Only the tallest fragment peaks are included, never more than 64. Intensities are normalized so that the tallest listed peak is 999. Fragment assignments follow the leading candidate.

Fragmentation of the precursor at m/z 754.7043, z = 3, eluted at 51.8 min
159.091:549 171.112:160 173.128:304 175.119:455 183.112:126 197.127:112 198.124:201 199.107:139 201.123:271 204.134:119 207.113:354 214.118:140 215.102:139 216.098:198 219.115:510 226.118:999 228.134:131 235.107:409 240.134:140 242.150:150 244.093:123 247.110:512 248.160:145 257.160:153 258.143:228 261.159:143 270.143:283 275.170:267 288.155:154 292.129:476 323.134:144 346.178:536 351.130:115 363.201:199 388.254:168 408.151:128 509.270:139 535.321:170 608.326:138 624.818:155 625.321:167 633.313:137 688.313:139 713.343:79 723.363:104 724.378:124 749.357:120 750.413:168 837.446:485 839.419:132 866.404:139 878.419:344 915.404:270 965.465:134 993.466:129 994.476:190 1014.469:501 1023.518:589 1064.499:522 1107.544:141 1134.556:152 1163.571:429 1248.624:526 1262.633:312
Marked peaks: 275.170: y2 +QK, 388.254: y3 +L, 535.321: y4 +F, 750.413: y6 +SQ, 837.446: y7 +S, 1023.518: y8 +W, 1248.624: y10 +PQ, 624.818: y10^2, 199.107: b2 +TP, 228.134: b4^2 +QK, 713.343: b6 +EE, 915.404: b8 +SD, 1014.469: b9 +V, 994.476: b17^2, 257.160: y2-H2O, 258.143: y2-NH3, 1134.556: y9-NH3, 723.363: y12-NH3^2, 171.112: a2, 159.091: immonium W, 625.321: y10^2 iso1
Leading candidate: TPQKEESDVPQWSSQFLQK (prob. 0.99)
Elemental formula: C100H152N26O34; Theoretical neutral mass: 2261.0964 Da; Intensity explained: 33%; Bond coverage: 11 of 18; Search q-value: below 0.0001; Protein: Abasic site processing protein HMCES (HMCES, Q96FZ2); Species: Homo sapiens; Observed mass: 2261.091 Da; Order taken from the database: T1-P2, Q3-K4, S7-D8, P10-Q11, S14-Q15, Q18-K19

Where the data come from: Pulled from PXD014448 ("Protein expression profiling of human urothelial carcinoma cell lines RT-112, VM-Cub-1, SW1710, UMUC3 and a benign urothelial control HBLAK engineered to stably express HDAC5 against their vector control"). Source organism: Homo sapiens. Conditions of this sample: strain: UM-UC-3; material: cultured cells; genotype: HDAC5 overexpression (lentiviral); health: urothelial carcinoma; medium: DMEM GlutaMAX with 10% fetal calf serum. Proteins were cut into peptides with trypsin. Instrument: Q Exactive (fragmentation by HCD).